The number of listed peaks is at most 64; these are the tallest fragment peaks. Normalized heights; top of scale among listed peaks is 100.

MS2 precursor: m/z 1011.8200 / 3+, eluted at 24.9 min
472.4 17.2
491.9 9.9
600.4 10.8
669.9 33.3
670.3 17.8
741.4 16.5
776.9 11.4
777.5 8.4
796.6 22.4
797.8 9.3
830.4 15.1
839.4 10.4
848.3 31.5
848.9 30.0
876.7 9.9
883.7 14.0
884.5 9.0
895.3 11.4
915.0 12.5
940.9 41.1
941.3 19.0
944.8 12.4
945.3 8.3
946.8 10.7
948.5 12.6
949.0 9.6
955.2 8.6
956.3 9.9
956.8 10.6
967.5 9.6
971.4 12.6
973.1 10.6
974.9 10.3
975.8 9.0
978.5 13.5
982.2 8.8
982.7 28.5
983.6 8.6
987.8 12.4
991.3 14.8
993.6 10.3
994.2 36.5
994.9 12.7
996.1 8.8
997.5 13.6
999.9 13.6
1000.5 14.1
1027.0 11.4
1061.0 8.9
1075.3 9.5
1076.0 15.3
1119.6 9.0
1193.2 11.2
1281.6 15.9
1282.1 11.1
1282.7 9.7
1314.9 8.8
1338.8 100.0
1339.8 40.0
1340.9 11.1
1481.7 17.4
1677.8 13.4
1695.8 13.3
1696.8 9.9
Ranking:
1. M(diox)KDNEEREQSSDLTPSGDVSPVKPLSR [less likely, 30%]
2. another sequence or form [more likely than not, 70%]
Observed mass: 3032.438 Da
Peak annotations: 472.4 is y4, 491.9 is y9^2+, 600.4 is y5, 669.9 is y13^2+, 741.4 is b12^2+, 776.9 is y15^2+, 796.6 is y7, 848.3 is b14^2+, 876.7 is y24^3+, 883.7 is y8, 915.0 is y25^3+, 940.9 is b16^2+, 982.7 is y9, 983.6 is y9 isotope, 1076.0 is b19^2+, 1119.6 is b20^2+, 1281.6 is b23^2+, 1338.8 is y13, 1339.8 is y13 isotope, 1481.7 is b12, 1695.8 is b14, 1696.8 is b14 isotope

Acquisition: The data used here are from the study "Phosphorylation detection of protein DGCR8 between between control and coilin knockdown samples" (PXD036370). The sample was prepared from Homo sapiens. The proteins underwent trypsin digestion. Tandem mass spectra were obtained on Orbitrap Fusion by means of CID fragmentation. Fragment masses are of low resolution, good to about 0.5 m/z.